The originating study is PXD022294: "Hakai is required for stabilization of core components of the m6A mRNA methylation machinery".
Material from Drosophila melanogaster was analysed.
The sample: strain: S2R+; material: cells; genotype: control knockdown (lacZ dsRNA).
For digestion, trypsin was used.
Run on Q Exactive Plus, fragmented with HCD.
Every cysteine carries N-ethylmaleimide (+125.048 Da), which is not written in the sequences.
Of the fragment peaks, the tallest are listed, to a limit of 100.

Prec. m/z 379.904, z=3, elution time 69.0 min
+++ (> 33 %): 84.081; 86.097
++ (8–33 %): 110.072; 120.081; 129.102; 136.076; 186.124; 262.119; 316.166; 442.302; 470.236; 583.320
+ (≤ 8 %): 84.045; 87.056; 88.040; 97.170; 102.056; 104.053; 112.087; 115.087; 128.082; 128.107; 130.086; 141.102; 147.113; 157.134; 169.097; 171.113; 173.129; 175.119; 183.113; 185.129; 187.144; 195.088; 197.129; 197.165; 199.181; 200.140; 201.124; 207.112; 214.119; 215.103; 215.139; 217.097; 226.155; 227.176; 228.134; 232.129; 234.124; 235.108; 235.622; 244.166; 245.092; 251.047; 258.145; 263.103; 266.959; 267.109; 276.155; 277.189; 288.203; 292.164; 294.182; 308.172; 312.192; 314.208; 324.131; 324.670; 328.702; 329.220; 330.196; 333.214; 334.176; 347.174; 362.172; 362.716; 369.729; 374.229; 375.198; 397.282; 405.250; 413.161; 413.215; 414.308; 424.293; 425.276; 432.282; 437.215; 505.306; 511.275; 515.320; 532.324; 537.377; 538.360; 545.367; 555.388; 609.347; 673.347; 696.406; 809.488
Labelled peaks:
mz,ion
147.113,y1
276.155,y2
413.215,y3
207.112,y3^2
470.236,y4
235.622,y4^2
583.320,y5
292.164,y5^2
696.406,y6
809.488,y7
405.250,y7^2
505.306,y9^2
329.220,b3
442.302,b4
555.388,b5
129.102,y1-H2O
130.086,y1-NH3
258.145,y2-H2O
312.192,b3-NH3
424.293,b4-H2O
425.276,b4-NH3
537.377,b5-H2O
538.360,b5-NH3
414.308,a4
374.229,precursor-NH3^3
171.113,internal LG
173.129,internal SI-CO
183.113,internal SI-H2O
195.088,internal GH
199.181,internal IL-CO
201.124,internal SI
227.176,internal IL
267.109,internal HE
308.172,internal LGH
314.208,internal SIL
324.131,internal GHE
397.282,internal LLLG
437.215,internal LGHE
84.045,imm E-H2O
84.081,imm K-NH3
86.097,imm L/I
102.056,imm E
110.072,imm H
Peptide matches: {"KSILLLGHEK": "99%"}
Modifications: none | Calculated monoisotopic mass: 1136.6917 Da | Matched intensity: 62% | Backbone bonds with an ion: 8 of 9 | From protein: LP02352p (Dmel\CG18596, Q9VD22) | Protein positions: 1082-1091 | Species: Drosophila melanogaster | Neutral mass: 1136.690 Da